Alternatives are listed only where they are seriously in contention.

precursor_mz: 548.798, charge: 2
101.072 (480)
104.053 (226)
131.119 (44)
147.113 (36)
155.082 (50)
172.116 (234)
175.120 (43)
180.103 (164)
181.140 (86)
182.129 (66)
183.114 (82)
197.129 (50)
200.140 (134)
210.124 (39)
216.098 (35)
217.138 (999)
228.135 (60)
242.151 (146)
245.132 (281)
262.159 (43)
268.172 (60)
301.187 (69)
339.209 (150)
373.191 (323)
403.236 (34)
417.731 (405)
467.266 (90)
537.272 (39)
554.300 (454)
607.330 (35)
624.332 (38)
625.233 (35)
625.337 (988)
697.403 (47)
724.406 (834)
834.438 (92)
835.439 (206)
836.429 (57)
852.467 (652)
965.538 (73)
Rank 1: MLQVASQASR[Label:13C(6)]
Match probability: 0.99
Formula: C38[13C]6H79N15O15S
Calculated monoisotopic mass: 1095.5802 Da
Matched intensity: 84%
Source protein: WW domain-binding protein 2 (WBP2, Q969T9)
Position in protein: 126-135
Measured neutral mass: 1095.581 Da
Residues whose order the peaks leave open: M1-L2
Fragment ions: imm Q = 101.072, imm M = 104.053, y1 = 181.140, int. QV-CO = 200.140, int. SQ = 216.098, a2 = 217.138, int. QV = 228.135, int. LQ = 242.151, b2 = 245.132, y2 = 268.172, y3 = 339.209, b3 = 373.191, y8-H2O²⁺ = 417.731, y4 = 467.266, y5-NH3 = 537.272, y5 = 554.300, y6-H2O = 607.330, y6 = 625.337, y7 = 724.406, y8-NH3 = 835.439, y8 = 852.467

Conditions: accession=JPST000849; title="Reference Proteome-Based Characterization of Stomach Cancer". Source species: Homo sapiens. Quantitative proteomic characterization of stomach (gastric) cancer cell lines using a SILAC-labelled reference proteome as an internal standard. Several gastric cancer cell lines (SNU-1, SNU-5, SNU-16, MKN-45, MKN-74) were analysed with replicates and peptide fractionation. The sample: strain: MKN-74; material: cells; health: stomach cancer; fraction: fraction 7. Enzyme: trypsin. MS instrument: Q Exactive | fragmentation: HCD.